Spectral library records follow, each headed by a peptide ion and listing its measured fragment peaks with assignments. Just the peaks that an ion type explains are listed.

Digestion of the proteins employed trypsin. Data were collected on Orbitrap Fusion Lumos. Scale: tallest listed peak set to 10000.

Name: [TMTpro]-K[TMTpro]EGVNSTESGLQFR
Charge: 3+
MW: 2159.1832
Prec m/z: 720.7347
ProductMz height Ion
175.12 6322 y1
305.16 2692 y2-NH3
305.21 3351 whole tag
322.19 2621 y2
369.26 2291 b1^2
433.78 6104 b2^2
462.29 4575 b3^2
511.83 5995 b4^2
568.85 5070 b5^2
612.37 2920 b6^2
620.35 2964 y5
662.89 2613 b7^2
707.38 9712 y6
715.06 5742 p-NH3^3
715.39 10000 p-NH3^3 13C
799.44 7433 b10^2
836.42 3368 y7
855.98 3284 b11^2
937.47 3252 y8
1024.50 6501 y9
1121.52 1740 y10-NH3
1138.55 8917 y10
1294.64 9768 y12
1423.68 6558 y13
1424.68 6923 y13 13C
END
Confidence in the match: 0.99

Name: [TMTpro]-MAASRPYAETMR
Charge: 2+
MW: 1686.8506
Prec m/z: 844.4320
ProductMz height Ion
175.12 1093 y1
306.16 244 y2
407.21 1127 y3
436.25 590 b1
461.20 135 int. PYAE
507.29 340 b2
578.33 157 b3
641.33 129 b9^2
665.37 130 b4
682.85 140 b10-H2O^2
757.37 387 b11^2
821.46 614 b5
835.43 1739 p-H2O^2
835.92 10000 p-NH3^2
867.40 1363 y7
1093.51 151 y9-NH3
1110.54 233 y9
1235.58 296 y11-NH3
1253.66 422 a9
1264.63 127 b9-NH3
1281.66 731 b9
1382.71 182 b10
1485.75 881 a11
1513.73 1276 b11
END
Confidence in the match: 0.99

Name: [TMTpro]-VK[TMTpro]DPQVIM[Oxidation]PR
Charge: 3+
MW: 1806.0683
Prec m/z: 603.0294
ProductMz height Ion
255.14 540 y2-NH3
272.17 643 y2
305.21 626 whole tag
355.21 323 y3-CH4SO
376.29 472 a1
404.28 919 b1
418.80 462 b2^2
476.31 5791 b3^2
567.36 251 y5-CH4SO
581.70 4036 p-CH4SO^3
582.03 6787 p-CH4SO^3 13C
588.87 1193 b5^2
597.36 272 p-NH3^3
638.40 1030 b6^2
694.94 765 b7^2
792.47 10000 y7-CH4SO
856.47 2255 y7
907.50 211 y8-CH4SO
END
Confidence in the match: 0.99

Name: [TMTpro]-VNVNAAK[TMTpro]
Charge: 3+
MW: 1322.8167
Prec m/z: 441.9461
ProductMz height Ion
214.12 350 int. NV
305.21 962 whole tag
376.29 594 a1
404.28 3010 b1
451.32 5796 y1
490.33 395 a2
518.33 10000 b2
522.36 3379 y2
589.40 714 a3
593.39 1207 y3
617.39 2866 b3
690.41 257 y4-NH3
703.44 107 a4
707.43 367 y4
714.41 183 b4-NH3
731.44 948 b4
END
Confidence in the match: 0.99